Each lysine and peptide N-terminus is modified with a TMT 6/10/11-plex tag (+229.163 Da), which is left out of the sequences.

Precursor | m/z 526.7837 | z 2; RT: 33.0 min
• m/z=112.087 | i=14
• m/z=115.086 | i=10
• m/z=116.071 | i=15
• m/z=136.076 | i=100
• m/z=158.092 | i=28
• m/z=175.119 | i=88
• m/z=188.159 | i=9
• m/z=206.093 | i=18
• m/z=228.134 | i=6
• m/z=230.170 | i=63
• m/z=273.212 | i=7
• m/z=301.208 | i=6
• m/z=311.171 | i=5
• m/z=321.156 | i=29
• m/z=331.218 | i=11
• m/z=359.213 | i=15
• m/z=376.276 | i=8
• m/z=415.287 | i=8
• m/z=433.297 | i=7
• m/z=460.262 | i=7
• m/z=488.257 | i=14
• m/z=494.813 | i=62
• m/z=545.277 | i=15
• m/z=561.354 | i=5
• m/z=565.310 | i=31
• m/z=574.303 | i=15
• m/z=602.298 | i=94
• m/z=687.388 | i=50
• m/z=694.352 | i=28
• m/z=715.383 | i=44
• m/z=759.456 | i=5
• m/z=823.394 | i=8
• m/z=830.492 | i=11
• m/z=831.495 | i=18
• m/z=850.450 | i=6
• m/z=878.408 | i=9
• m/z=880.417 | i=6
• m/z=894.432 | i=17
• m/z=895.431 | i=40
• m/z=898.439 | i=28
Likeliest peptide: EEGGLYR 99%
Elemental formula: C43[13C]4H74N11[15N]O15
Theoretical neutral mass: 1051.5501 Da
Mass error: +2.6 ppm
Share of listed intensity explained: 68%
Source protein: Protein misato homolog 1 (MSTO1, Q9BUK6)
Species: Homo sapiens
Interpreted peaks:
mz,ion
112.087,immonium R-NH3
136.076,immonium Y
158.092,y1-NH3
175.119,y1
228.134,int(GGL)
230.170,intact tag
321.156,y2-NH3
331.218,a1
359.213,b1
460.262,a2
488.257,b2
545.277,b3
565.310,y5
574.303,a4
602.298,b4
687.388,a5
694.352,y6
715.383,b5

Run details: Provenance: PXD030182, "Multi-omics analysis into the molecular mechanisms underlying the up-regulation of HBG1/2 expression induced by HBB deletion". The analysed material came from Homo sapiens. Recorded for this sample: strain: HUDEP2; material: cells; mixed conditions: wild type and HBB knockout. Protein cleavage by trypsin. Mass spectrometer LTQ Orbitrap, fragmentation HCD.